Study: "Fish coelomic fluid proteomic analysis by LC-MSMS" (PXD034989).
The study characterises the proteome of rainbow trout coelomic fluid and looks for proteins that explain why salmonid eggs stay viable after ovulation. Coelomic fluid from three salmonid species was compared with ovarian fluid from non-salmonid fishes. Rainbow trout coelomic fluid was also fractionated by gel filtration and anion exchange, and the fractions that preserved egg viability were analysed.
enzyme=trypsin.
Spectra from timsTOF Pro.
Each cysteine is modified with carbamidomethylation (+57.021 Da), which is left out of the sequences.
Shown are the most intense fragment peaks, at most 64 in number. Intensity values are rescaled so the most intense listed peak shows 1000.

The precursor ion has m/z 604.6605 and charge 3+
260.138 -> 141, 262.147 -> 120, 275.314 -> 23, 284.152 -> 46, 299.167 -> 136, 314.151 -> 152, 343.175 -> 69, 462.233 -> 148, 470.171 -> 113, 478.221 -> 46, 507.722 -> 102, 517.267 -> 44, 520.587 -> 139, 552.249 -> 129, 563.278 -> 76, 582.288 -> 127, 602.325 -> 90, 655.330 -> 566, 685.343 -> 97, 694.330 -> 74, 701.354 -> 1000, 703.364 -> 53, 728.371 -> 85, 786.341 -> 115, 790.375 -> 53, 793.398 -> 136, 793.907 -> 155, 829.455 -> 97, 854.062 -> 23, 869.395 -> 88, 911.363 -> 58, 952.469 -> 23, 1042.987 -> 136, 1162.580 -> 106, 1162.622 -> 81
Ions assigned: 262.147 [y2], 462.233 [int(TTMK)], 517.267 [y5], 655.330 [y12 2+], 701.354 [y7], 793.398 [y14 2+], 793.907 [y14 2+ isotope], 829.455 [y8], 1162.580 [y11]
Candidates:
- LLIYFTTMKPSSAPSR | fairly confident
Modifications: none; Chemical formula: C83H134N20O23S; Monoisotopic mass: 1810.9651 Da; Mass error: -3.0 ppm; Matched intensity: 51%; Bonds covered: 7 of 15; Measured neutral mass: 1810.960 Da; Residues the ladder does not order: I3-Y4, T6-M8, P10-S11, S12-P14, S15-R16